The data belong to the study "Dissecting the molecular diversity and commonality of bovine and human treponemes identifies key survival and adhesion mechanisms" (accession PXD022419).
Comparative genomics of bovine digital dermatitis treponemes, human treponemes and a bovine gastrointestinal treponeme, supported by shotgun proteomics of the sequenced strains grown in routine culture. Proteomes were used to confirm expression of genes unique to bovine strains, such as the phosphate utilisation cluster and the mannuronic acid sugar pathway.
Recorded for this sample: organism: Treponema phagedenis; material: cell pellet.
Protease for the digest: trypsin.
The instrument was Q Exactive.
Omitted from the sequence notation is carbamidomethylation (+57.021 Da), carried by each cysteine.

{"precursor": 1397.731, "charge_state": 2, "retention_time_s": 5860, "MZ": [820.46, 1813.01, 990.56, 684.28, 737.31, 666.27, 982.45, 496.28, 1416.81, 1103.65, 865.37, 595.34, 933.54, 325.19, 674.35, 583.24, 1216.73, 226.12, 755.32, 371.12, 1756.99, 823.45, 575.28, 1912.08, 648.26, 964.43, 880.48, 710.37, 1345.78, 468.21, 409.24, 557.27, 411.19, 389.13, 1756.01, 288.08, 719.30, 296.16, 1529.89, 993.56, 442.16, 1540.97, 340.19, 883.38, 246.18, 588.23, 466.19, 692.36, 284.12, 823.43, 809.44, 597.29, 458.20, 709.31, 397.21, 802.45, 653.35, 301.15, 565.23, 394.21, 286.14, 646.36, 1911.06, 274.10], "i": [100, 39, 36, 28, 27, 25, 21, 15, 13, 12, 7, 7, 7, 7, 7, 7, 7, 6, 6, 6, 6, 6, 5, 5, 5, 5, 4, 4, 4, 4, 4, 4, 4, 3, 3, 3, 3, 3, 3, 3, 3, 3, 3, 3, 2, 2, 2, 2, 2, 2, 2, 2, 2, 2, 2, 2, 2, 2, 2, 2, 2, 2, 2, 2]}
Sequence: (pyro)-QAIDGDTAQVGPEIAELLGLPQVSYVK
Confidence in the match: 99%
Monoisotopic mass: 2793.4436 Da | Share of listed intensity explained: 86% | Backbone bonds with an ion: 20 of 26 | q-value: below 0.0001 | Protein: Electron transfer flavoprotein subunit beta (etfB, A0A0B7GYW9) | Neutral mass: 2793.447 Da | Order not fixed by the main ion series: Q1-I3, G11-E13, P21-Q22, V26-K27
Matched peaks: 226.12 (int. PQ), 246.18 (y2), 274.10 (int. GDT), 284.12 (int. GPE), 286.14 (int. IDG), 288.08 (int. DGD), 296.16 (b3), 301.15 (int. TAQ), 325.19 (int. PQV), 340.19 (int. PEI), 389.13 (int. DGDT), 397.21 (int. GPEI), 409.24 (y3), 411.19 (b4), 468.21 (b5), 496.28 (y4), 565.23 (b6-H2O), 575.28 (int. PQVSY), 583.24 (b6), 595.34 (y5), 653.35 (int. PEIAEL), 666.27 (b7-H2O), 674.35 (int. PQVSYV), 684.28 (b7), 737.31 (b8-H2O), 755.32 (b8), 802.45 (y7-H2O), 820.46 (y7), 865.37 (b9-H2O), 883.38 (b9), 933.54 (y8), 964.43 (b10-H2O), 982.45 (b10), 990.56 (y9), 1103.65 (y10), 1216.73 (y11), 1345.78 (y12), 1416.81 (y13), 1529.89 (y14), 1813.01 (y17), 1912.08 (y18)